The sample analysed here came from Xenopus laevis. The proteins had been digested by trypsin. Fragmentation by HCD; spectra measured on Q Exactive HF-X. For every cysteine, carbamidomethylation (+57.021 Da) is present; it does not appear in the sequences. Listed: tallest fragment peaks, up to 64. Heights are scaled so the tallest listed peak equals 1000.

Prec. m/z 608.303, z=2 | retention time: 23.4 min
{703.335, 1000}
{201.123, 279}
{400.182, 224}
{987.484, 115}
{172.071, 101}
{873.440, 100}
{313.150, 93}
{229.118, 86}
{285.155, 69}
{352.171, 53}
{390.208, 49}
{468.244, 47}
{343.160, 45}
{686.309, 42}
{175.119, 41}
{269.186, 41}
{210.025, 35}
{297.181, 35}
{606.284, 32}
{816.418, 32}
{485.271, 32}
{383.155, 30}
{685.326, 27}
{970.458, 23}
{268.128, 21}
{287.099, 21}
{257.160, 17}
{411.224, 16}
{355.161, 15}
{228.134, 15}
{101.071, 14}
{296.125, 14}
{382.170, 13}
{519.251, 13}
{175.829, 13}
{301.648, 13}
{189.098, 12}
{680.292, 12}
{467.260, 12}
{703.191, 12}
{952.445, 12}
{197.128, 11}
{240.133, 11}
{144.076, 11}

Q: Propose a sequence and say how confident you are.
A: DINGLPSESQR
Probability: 99%
Lower-ranked matches: nothing close

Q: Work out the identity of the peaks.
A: y6 at 703.335, a2 at 201.123, b4 at 400.182, y9 at 987.484, internal NG at 172.071, y8 at 873.440, b2 at 229.118, internal ING at 285.155, y6^2 at 352.171, y3 at 390.208, b3 at 343.160, y6-NH3 at 686.309, y1 at 175.119, y5 at 606.284, y7 at 816.418, b4-NH3 at 383.155, y6-H2O at 685.326, y9-NH3 at 970.458, internal IN at 228.134, Imm-Q at 101.071, b4-H2O at 382.170, y4 at 519.251, internal NG-CO at 144.076

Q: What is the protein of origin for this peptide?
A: Retinol-binding protein 4 (rbp4, P06172), residues 160 to 170; the same sequence is also encoded elsewhere (other genes: 1).

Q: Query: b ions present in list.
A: b2, b3 and b4.

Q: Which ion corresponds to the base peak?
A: m/z 703.335 is assigned as y6, that is, the last 6 residues (PSESQR), charge 1+.